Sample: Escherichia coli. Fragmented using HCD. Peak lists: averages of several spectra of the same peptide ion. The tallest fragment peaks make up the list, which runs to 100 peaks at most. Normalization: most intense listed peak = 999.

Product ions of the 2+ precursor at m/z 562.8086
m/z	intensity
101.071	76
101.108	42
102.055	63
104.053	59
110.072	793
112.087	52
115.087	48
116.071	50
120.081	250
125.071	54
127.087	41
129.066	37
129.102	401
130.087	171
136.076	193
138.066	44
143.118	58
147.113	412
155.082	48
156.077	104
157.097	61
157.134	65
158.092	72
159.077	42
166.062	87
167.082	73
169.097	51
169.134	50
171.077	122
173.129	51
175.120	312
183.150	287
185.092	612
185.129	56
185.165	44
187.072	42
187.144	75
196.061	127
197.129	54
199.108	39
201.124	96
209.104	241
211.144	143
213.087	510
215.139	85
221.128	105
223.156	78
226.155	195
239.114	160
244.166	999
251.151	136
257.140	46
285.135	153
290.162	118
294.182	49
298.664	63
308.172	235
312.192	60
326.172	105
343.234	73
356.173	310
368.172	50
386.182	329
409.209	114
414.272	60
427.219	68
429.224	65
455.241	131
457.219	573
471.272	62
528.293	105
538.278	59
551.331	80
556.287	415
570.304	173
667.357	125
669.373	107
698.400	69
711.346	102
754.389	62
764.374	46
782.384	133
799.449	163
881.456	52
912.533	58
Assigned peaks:
* 147.11 = y1
* 244.17 = y2
* 343.23 = y3
* 414.27 = y4
* 551.33 = y5
* 698.40 = y6
* 799.45 = y7
* 912.53 = y8
* 213.09 = b2
* 326.17 = b3
* 427.22 = b4
* 711.35 = b6
* 782.38 = b7
* 881.46 = b8
* 129.10 = y1-18
* 130.09 = y1-17
* 226.16 = y2-18
* 409.21 = b4-18
* 764.37 = b7-18
* 185.09 = a2
* 754.39 = a7
* 169.13 = internal VP-28
* 183.15 = internal PI-28
* 187.14 = internal IT-28
* 197.13 = internal VP
* 209.10 = internal HA
* 211.14 = internal PI
* 215.14 = internal IT
* 257.14 = internal FH-28
* 285.14 = internal FH
* 294.18 = internal PIT-18
* 308.17 = internal HAV
* 312.19 = internal PIT
* 356.17 = internal FHA
* 368.17 = internal TFH-18
* 386.18 = internal TFH
* 455.24 = internal FHAV
* 457.22 = internal TFHA
* 667.36 = internal PITFHA
* 101.11 = imm K
* 110.07 = imm H
* 120.08 = imm F
Leading candidate: DPITFHAVPK (confidence 99%)
Calculated monoisotopic mass: 1123.6026 Da; Matched intensity: 69%